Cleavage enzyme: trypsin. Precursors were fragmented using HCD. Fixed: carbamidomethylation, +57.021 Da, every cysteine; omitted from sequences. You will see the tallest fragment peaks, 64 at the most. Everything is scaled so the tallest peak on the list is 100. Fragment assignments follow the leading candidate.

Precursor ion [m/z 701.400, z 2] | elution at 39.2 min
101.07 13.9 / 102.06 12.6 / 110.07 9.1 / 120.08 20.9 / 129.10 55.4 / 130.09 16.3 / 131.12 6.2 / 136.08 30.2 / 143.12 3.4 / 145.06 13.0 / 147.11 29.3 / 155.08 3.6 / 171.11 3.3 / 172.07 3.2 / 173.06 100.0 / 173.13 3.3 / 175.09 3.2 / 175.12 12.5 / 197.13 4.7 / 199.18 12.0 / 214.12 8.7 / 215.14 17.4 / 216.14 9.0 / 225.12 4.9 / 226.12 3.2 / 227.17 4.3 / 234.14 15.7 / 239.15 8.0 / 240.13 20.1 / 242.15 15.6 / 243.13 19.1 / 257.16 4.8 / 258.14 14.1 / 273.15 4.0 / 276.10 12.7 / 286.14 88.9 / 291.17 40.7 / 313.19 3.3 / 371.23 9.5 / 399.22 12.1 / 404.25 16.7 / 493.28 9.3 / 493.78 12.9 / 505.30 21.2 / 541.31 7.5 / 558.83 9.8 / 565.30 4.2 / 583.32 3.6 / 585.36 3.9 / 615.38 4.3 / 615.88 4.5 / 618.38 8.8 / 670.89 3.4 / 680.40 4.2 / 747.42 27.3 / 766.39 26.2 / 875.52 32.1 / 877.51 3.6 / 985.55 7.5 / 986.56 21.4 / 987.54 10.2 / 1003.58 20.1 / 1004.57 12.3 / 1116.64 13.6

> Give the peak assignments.
101.07 Q immonium, 102.06 E immonium, 129.10 y1-H2O, 130.09 y1-NH3, 143.12 internal-IG-CO, 145.06 a1, 147.11 y1, 171.11 internal-IG, 173.06 b1, 197.13 internal-LT-H2O, 199.18 internal-LI-CO, 215.14 internal-LT, 216.14 y2-H2O, 225.12 internal-EL-H2O, 227.17 internal-LI, 234.14 y2, 242.15 internal-IQ, 243.13 internal-EL, 257.16 internal-QK, 258.14 a2, 273.15 y3-H2O, 286.14 b2, 291.17 y3, 371.23 a3, 399.22 b3, 404.25 y4, 493.28 y9-H2O++, 493.78 y9-NH3++, 505.30 y5, 558.83 y10++, 615.38 y11++, 615.88 y11++ isotope, 618.38 y6, 747.42 y7, 875.52 y8, 986.56 y9-NH3, 1003.58 y9

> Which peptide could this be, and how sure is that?
[Carbamyl]-ELIQKELTIGSK (confidence 99%)

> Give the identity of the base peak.
Ion: b1. m/z: 173.06. Corresponds to the first residue (E), charge 1+.